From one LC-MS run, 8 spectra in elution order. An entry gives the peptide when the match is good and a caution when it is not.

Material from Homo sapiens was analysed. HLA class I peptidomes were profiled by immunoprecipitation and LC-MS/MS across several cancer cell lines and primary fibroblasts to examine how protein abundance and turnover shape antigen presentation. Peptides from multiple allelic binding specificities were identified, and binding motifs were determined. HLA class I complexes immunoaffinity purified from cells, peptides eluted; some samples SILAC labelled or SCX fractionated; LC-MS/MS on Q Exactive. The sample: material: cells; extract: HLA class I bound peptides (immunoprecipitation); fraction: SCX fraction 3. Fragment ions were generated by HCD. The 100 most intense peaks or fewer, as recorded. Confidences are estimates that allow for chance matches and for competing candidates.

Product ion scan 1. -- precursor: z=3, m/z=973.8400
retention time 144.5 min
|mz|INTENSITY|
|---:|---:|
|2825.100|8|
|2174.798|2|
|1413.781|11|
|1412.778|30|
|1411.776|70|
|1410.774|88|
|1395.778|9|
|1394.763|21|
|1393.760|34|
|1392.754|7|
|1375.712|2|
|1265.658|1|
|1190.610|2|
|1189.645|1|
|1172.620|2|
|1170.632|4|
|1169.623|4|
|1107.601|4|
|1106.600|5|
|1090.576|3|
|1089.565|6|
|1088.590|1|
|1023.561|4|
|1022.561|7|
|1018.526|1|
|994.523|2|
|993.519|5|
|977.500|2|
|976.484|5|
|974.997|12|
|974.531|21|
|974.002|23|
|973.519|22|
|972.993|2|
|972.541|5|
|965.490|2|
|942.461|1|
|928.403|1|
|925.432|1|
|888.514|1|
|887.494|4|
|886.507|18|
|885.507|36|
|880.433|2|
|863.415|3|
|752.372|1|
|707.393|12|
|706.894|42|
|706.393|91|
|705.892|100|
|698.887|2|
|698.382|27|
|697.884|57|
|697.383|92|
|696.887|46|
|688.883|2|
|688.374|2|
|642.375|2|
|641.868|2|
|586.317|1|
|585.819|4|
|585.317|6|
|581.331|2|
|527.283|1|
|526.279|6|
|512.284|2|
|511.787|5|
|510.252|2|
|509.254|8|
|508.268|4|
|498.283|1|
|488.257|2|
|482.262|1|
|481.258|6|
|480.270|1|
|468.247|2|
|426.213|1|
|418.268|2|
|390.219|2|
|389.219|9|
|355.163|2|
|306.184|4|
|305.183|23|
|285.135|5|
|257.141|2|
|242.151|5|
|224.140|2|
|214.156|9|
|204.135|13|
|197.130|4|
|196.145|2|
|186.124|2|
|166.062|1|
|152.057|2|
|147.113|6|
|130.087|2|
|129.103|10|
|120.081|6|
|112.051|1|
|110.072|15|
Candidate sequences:
1. PSQPLSRQ(deam)HGTYRQIFHPEQLITGK	0.40
2. PSQ(deam)PLSRQHGTYRQIFHPEQLITGK	0.30
3. PSQPLSRQHGTYRQ(deam)IFHPEQLITGK	0.10
4. PSQPLSRQHGTYRQIFHPEQLITGK selected as M+1	0.05
Peak identities under the best match:
  110.07 Imm-H
  120.08 Imm-F
  129.10 y1-H2O
  130.09 y1-NH3
  147.11 y1
  186.12 y2-H2O
  204.14 y2
  214.16 int. QI-CO
  242.15 int. QI
  257.14 int. FH-CO
  285.14 int. FH
  305.18 y3
  306.18 y3 M+1
  355.16 int. PEQ
  389.22 int. QIF
  390.22 int. QIF M+1
  418.27 y4
  468.25 int. PEQL
  511.79 y9++
  512.28 y9++ M+1
  526.28 int. QIFH
  527.28 int. QIFH M+1
  581.33 int. PEQLI
  585.32 y10++
  585.82 y10++ M+1
  586.32 y10++ M+2
  641.87 y11++
  642.38 y6-NH3
  696.89 y12-H2O++
  697.38 y12-NH3++
  697.88 y12-NH3++ M+1
  698.38 y12-NH3++ M+2
  698.89 y12-NH3++ M+3
  705.89 y12++
  706.39 y12++ M+1
  706.89 y12++ M+2
  707.39 y12++ M+3
  885.51 y8
  886.51 y8 M+1
  1022.56 y9
  1023.56 y9 M+1
  1169.62 y10
  1170.63 y10 M+1
  1190.61 b11
  1392.75 y12-H2O
  1393.76 y12-NH3
  1394.76 y12-NH3 M+1
  1395.78 y12-NH3 M+2
  1410.77 y12
  1411.78 y12 M+1
  1412.78 y12 M+2
  1413.78 y12 M+3

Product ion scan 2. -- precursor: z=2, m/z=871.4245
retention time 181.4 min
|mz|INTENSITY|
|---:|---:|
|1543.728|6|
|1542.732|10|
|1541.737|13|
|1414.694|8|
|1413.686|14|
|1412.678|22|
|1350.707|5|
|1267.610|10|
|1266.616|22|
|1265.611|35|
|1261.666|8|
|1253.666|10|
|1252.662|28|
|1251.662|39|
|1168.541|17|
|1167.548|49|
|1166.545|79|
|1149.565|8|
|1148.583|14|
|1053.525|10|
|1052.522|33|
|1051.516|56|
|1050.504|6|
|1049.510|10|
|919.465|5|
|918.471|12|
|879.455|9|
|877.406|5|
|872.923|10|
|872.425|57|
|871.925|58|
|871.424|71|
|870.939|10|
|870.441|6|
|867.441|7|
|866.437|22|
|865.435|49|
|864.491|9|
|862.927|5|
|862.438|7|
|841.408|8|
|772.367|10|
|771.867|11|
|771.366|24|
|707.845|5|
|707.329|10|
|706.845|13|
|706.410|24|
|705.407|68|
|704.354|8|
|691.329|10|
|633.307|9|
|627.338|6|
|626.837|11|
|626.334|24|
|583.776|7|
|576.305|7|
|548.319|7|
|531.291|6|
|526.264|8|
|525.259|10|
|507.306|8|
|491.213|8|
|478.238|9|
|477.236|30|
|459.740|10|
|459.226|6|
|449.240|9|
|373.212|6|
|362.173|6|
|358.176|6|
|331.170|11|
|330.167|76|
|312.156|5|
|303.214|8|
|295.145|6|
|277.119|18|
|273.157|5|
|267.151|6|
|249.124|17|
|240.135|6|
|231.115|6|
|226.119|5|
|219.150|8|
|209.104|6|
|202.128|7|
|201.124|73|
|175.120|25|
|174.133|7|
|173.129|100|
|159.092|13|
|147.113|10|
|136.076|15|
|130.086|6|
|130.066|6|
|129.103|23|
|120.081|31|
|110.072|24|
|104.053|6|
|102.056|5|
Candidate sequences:
1. SIQ(deam)FVDWC(cam)PTGFKVG	0.90
Peak identities:
  120.08 Imm-F
  159.09 Imm-W
  173.13 a2
  174.13 a2 M+1
  201.12 b2
  202.13 b2 M+1
  249.12 int. Q(deam)F-CO
  277.12 int. Q(deam)F
  312.16 b3-H2O
  330.17 b3
  331.17 b3 M+1
  362.17 int. FVD
  449.24 a4
  459.23 b4-H2O
  477.24 b4
  478.24 b4 M+1
  507.31 y5
  576.31 b5
  583.78 y10++
  633.31 y11++
  691.33 b6
  705.41 y7
  706.41 y7 M+1
  706.85 y12++
  771.37 y13++
  771.87 y13++ M+1
  772.37 y13++ M+2
  862.93 p-NH3++
  865.44 y8
  866.44 y8 M+1
  867.44 y8 M+2
  871.42 p++
  871.93 p++ M+1
  872.43 p++ M+2
  872.92 p++ M+3
  877.41 b7
  1051.52 y9
  1052.52 y9 M+1
  1053.53 y9 M+2
  1166.55 y10
  1167.55 y10 M+1
  1168.54 y10 M+2
  1265.61 y11
  1266.62 y11 M+1
  1267.61 y11 M+2
  1412.68 y12
  1413.69 y12 M+1
  1414.69 y12 M+2
  1541.74 y13
  1542.73 y13 M+1
  1543.73 y13 M+2

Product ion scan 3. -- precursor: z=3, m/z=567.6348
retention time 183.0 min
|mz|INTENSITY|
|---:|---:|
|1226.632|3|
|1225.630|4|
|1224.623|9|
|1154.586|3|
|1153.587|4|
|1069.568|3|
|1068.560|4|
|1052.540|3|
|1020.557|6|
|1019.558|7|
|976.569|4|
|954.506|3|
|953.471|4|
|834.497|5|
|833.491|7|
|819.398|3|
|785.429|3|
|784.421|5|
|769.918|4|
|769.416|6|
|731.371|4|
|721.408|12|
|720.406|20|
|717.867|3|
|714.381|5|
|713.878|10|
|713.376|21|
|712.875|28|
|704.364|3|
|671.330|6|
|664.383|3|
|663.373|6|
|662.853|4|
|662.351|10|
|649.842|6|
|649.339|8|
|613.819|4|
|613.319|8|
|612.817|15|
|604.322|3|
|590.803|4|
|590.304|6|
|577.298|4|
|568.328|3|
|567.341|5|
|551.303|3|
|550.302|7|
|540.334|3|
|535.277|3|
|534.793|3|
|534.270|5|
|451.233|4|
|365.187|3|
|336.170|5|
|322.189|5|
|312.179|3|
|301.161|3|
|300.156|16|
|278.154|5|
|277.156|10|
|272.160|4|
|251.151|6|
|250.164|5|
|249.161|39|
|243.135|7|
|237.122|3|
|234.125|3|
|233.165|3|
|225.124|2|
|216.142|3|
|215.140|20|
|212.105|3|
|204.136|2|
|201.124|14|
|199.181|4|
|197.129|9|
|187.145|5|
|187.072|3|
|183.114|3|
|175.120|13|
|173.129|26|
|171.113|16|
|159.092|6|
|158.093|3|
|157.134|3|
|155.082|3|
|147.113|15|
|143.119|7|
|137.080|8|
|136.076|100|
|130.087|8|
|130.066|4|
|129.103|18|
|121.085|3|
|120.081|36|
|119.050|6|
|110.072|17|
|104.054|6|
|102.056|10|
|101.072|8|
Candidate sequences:
1. YLTVATVFRGPMSMK	0.99
Peak identities:
  104.05 Imm-M
  120.08 Imm-F
  121.09 Imm-F M+1
  129.10 y1-H2O
  130.09 y1-NH3
  136.08 Imm-Y
  137.08 Imm-Y M+1
  143.12 int. VA-CO
  147.11 y1
  155.08 int. GP
  171.11 int. VA
  173.13 int. TV-CO
  183.11 int. TV-H2O
  187.15 int. LT-CO
  197.13 int. LT-H2O
  201.12 int. TV
  215.14 int. LT
  216.14 int. LT M+1
  249.16 a2
  250.16 a2 M+1
  272.16 int. TVA
  277.16 b2
  278.15 y2
  365.19 y3
  577.30 y10++
  612.82 y11++
  613.32 y11++ M+1
  613.82 y11++ M+2
  662.35 y12++
  662.85 y12++ M+1
  704.36 y13-NH3++
  712.88 y13++
  713.38 y13++ M+1
  713.88 y13++ M+2
  714.38 y13++ M+3
  769.42 y14++
  769.92 y14++ M+1
  953.47 y8
  1052.54 y9
  1153.59 y10
  1154.59 y10 M+1
  1224.62 y11
  1225.63 y11 M+1
  1226.63 y11 M+2

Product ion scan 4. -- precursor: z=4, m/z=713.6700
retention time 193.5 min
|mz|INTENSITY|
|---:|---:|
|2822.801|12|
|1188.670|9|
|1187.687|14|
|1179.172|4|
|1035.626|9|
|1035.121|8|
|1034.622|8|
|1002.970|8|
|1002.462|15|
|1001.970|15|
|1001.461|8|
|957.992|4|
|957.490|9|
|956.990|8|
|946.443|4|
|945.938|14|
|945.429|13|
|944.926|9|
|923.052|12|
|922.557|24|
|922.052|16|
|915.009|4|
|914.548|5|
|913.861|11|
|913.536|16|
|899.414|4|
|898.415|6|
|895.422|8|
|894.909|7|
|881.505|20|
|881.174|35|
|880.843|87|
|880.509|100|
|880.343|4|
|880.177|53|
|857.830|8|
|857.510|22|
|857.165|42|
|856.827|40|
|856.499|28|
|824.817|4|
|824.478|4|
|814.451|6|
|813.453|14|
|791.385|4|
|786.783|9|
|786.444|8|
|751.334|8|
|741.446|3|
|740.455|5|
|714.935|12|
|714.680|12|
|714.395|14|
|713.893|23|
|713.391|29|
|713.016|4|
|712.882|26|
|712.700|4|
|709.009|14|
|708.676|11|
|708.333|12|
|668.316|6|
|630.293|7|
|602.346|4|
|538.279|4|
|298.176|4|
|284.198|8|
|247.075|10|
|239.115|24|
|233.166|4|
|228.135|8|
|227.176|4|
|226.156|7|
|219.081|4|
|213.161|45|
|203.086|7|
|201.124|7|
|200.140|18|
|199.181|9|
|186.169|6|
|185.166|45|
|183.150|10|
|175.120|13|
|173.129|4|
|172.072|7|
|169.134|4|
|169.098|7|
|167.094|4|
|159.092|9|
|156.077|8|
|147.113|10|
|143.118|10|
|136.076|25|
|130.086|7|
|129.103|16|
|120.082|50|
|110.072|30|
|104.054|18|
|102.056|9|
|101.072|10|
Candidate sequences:
1. IVAPISDSPKPPPQRVTLTLPVLNAAR selected as M+1	0.90
Peak identities:
  101.07 Imm-Q
  175.12 y1
  185.17 a2
  186.17 a2 M+1
  213.16 b2
  284.20 b3
  298.18 int. PIS
  740.46 y7
  786.44 y22+++
  786.78 y22+++ M+1
  856.50 y24+++
  856.83 y24+++ M+1
  857.17 y24+++ M+2
  880.18 y25+++
  880.51 y25+++ M+1
  880.84 y25+++ M+2
  881.17 y25+++ M+3
  913.54 y17-NH3++
  922.05 y17++
  922.56 y17++ M+1
  923.05 y17++ M+2
  1034.62 y19++
  1035.12 y19++ M+1
  1035.63 y19++ M+2
  1179.17 y22++

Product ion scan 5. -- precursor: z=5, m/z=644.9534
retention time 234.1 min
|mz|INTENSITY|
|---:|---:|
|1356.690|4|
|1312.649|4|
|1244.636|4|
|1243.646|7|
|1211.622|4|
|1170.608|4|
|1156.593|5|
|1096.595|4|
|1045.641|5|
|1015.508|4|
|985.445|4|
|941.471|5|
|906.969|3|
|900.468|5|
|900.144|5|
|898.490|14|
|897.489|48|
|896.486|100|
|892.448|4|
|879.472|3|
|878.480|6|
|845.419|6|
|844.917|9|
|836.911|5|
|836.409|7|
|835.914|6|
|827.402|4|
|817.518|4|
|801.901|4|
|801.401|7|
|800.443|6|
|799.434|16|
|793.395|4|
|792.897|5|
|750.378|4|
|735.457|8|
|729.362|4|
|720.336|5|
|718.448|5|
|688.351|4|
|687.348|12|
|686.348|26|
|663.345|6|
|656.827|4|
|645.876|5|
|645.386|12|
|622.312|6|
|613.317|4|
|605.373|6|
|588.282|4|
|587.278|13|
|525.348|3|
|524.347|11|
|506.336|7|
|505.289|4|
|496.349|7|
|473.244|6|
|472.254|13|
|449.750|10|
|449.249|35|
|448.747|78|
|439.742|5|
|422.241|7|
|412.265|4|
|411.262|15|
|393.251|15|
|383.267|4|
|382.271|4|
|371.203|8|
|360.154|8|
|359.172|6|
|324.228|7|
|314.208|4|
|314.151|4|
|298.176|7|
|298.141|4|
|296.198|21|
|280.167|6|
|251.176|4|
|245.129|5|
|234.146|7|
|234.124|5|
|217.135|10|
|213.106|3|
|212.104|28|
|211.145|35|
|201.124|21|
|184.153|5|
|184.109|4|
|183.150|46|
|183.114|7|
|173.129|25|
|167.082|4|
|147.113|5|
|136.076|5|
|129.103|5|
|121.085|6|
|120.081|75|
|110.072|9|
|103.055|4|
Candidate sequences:
1. ISLPLPNFSSLNLRETNLDSLPLVDTHSK	0.99
Peak identities:
  110.07 Imm-H
  120.08 Imm-F
  121.09 Imm-F M+1
  129.10 y1-H2O
  147.11 y1
  173.13 a2
  183.11 b2-H2O
  183.15 int. LP-CO
  184.11 int. PN-CO
  184.15 int. LP-CO M+1
  201.12 b2
  211.15 int. LP
  212.10 int. PN
  213.11 int. PN M+1
  234.15 y2
  280.17 int. SLP-H2O
  296.20 b3-H2O
  298.18 int. SLP
  314.21 b3
  324.23 int. LPL
  359.17 int. PNF
  371.20 y3
  383.27 a4
  393.25 b4-H2O
  411.26 b4
  412.27 b4 M+1
  422.24 int. PLPN
  439.74 y8-H2O++
  448.75 y8++
  449.25 y8++ M+1
  449.75 y8++ M+2
  472.25 y4
  496.35 a5
  505.29 y9++
  506.34 b5-H2O
  524.35 b5
  525.35 b5 M+1
  587.28 y5
  588.28 y5 M+1
  663.35 int. PLVDTH
  686.35 y6
  687.35 y6 M+1
  688.35 y6 M+2
  799.43 y7
  800.44 y7 M+1
  878.48 y8-H2O
  896.49 y8
  897.49 y8 M+1
  898.49 y8 M+2
  1096.60 y10
  1211.62 y11
  1243.65 y22++

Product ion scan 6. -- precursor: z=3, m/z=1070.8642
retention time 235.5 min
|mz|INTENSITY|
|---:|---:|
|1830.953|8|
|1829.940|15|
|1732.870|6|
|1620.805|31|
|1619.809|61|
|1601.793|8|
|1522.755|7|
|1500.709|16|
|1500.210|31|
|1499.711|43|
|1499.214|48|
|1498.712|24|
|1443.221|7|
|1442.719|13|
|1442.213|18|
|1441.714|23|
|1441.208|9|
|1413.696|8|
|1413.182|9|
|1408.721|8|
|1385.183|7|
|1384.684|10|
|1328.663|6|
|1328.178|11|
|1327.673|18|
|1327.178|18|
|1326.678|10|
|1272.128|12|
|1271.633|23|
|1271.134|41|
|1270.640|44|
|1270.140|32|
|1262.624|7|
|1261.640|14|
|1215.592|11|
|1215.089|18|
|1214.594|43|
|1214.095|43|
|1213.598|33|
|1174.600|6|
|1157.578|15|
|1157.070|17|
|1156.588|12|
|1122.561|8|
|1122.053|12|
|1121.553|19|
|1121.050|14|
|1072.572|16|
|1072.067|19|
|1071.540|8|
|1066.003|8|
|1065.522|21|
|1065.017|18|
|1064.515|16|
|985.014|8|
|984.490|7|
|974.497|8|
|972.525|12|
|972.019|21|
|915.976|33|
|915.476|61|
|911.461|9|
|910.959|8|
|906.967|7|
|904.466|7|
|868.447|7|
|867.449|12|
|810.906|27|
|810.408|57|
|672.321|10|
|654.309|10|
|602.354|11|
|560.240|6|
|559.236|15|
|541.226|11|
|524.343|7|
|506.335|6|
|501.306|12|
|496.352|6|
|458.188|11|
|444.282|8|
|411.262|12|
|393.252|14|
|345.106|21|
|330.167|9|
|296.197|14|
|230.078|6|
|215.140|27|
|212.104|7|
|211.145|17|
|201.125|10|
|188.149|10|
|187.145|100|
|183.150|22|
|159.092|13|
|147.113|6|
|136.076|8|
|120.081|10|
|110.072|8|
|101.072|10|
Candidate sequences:
1. TLDGGDIINALC(cam)FSPNRYWLC(cam)AATGPSIK	0.99
Peak identities:
  120.08 Imm-F
  136.08 Imm-Y
  147.11 y1
  159.09 Imm-W
  187.15 a2
  188.15 a2 M+1
  201.13 int. SI
  212.10 int. PN
  215.14 b2
  230.08 int. DGG
  330.17 b3
  345.11 int. DGGD
  444.28 y4
  501.31 y5
  541.23 b6-H2O
  559.24 b6
  560.24 b6 M+1
  602.35 y6
  654.31 b7-H2O
  672.32 b7
  810.41 y14-NH3++
  810.91 y14-NH3++ M+1
  867.45 y15++
  904.47 y9
  910.96 y16++
  911.46 y16++ M+1
  984.49 y17++
  1064.52 y18++
  1065.02 y18++ M+1
  1065.52 y18++ M+2
  1121.05 y19++
  1121.55 y19++ M+1
  1122.05 y19++ M+2
  1122.56 y19++ M+3
  1156.59 y20++
  1213.60 y21++
  1214.10 y21++ M+1
  1214.59 y21++ M+2
  1215.09 y21++ M+3
  1261.64 y22-NH3++
  1270.14 y22++
  1270.64 y22++ M+1
  1271.13 y22++ M+2
  1271.63 y22++ M+3
  1326.68 y23++
  1327.18 y23++ M+1
  1327.67 y23++ M+2
  1328.18 y23++ M+3
  1441.21 y26++
  1441.71 y26++ M+1
  1442.21 y26++ M+2
  1442.72 y26++ M+3
  1498.71 y27++
  1499.21 y27++ M+1
  1499.71 y27++ M+2
  1500.21 y27++ M+3
  1522.76 y13
  1619.81 y14-NH3
  1620.81 y14-NH3 M+1

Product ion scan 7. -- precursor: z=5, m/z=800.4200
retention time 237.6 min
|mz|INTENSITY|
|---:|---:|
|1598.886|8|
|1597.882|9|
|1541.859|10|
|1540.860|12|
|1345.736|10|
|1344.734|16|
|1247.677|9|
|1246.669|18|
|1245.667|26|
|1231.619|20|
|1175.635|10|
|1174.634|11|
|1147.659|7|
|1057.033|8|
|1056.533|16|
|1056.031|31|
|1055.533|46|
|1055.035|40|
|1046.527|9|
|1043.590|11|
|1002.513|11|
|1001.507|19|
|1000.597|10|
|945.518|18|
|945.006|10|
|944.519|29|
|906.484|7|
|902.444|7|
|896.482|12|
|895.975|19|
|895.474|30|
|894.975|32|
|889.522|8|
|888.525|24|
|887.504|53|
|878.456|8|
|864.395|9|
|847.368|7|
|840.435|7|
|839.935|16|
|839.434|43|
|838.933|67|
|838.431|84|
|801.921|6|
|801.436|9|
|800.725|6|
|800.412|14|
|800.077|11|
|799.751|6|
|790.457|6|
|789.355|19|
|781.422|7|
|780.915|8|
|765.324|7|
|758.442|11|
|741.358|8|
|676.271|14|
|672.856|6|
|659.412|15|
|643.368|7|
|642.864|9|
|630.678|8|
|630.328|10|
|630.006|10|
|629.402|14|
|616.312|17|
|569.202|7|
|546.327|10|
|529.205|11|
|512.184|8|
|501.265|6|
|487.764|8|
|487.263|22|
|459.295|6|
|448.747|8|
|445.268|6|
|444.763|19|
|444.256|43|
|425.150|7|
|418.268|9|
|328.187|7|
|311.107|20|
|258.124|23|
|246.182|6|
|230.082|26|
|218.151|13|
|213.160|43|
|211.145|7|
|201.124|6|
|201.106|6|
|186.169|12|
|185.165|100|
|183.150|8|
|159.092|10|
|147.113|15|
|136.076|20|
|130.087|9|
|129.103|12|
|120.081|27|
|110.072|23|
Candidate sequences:
1. (carb)-N(deam)AEVLKVLGNPKSDEMNVKVLDFEHFLPMLQTVAK	0.55
2. (carb)-NAEVLKVLGNPKSDEMN(deam)VKVLDFEHFLPMLQTVAK	0.20
3. (carb)-NAEVLKVLGN(deam)PKSDEMNVKVLDFEHFLPMLQTVAK	0.10
Positional isomers that this scan does not fully resolve.
Peak identities under the best match:
  110.07 Imm-H
  120.08 Imm-F
  129.10 y1-H2O
  130.09 y1-NH3
  147.11 y1
  201.12 y2-NH3
  218.15 y2
  328.19 int. VLD
  418.27 y4
  444.26 y8++
  529.21 int. DFEH
  546.33 y5
  630.01 y16+++
  642.86 y11++
  643.37 y11++ M+1
  659.41 y6
  780.92 y13++
  781.42 y13++ M+1
  790.46 y7
  838.43 y14++
  838.93 y14++ M+1
  839.43 y14++ M+2
  839.94 y14++ M+3
  887.50 y8
  894.98 y15++
  895.47 y15++ M+1
  895.98 y15++ M+2
  896.48 y15++ M+3
  1000.60 y9
  1147.66 y10

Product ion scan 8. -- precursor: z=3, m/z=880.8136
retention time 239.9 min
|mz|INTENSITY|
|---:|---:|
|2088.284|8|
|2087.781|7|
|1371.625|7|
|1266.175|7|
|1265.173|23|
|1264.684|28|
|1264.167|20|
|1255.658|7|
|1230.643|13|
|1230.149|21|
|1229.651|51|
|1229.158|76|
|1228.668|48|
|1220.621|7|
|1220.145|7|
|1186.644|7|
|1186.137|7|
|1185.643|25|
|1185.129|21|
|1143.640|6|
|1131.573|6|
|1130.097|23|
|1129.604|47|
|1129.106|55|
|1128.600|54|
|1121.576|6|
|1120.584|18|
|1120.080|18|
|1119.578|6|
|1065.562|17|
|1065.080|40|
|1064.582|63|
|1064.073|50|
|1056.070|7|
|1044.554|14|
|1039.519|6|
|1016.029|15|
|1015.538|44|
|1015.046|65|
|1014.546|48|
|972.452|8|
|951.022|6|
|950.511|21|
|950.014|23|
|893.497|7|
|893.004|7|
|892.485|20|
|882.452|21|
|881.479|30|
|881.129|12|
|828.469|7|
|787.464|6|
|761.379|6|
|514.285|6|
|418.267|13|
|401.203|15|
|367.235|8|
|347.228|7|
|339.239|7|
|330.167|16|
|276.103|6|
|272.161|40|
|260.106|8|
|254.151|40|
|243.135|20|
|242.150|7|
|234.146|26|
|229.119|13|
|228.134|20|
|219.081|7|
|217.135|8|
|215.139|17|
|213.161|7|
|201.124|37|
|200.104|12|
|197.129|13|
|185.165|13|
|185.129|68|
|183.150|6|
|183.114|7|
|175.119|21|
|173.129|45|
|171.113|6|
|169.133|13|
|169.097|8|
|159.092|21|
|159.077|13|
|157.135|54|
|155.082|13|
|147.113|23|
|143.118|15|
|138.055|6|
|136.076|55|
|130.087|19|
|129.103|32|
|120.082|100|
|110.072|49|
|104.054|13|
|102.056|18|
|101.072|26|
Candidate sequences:
1. IASLEVENQ(deam)SLRGVVQELQQAISK	0.70
2. IASLEVEN(deam)QSLRGVVQELQQAISK	0.25
Positional isomers that this scan does not fully resolve.
Peak identities under the best match:
  101.07 Imm-Q
  102.06 Imm-E
  129.10 y1-H2O
  130.09 y1-NH3
  147.11 y1
  157.14 a2
  159.08 int. AS
  185.13 b2
  200.10 int. QA
  201.12 y4-NH3++
  215.14 int. LE-CO
  228.13 int. VQ
  229.12 int. EV
  234.15 y2
  242.15 int. LQ
  243.14 int. LE
  254.15 b3-H2O
  272.16 b3
  330.17 int. SLE
  347.23 y3
  367.24 b4-H2O
  401.20 int. ASLE
  418.27 y4
  514.29 b5
  787.46 y7
  828.47 y15++
  893.00 y16++
  950.01 y17++
  950.51 y17++ M+1
  1014.55 y18++
  1015.05 y18++ M+1
  1044.55 y9
  1064.07 y19++
  1064.58 y19++ M+1
  1065.08 y19++ M+2
  1119.58 y20-H2O++
  1120.08 y20-NH3++
  1120.58 y20-NH3++ M+1
  1128.60 y20++
  1129.11 y20++ M+1
  1129.60 y20++ M+2
  1130.10 y20++ M+3
  1143.64 y10
  1185.13 y21++
  1220.15 y22-NH3++
  1228.67 y22++
  1255.66 y23-NH3++
  1264.17 y23++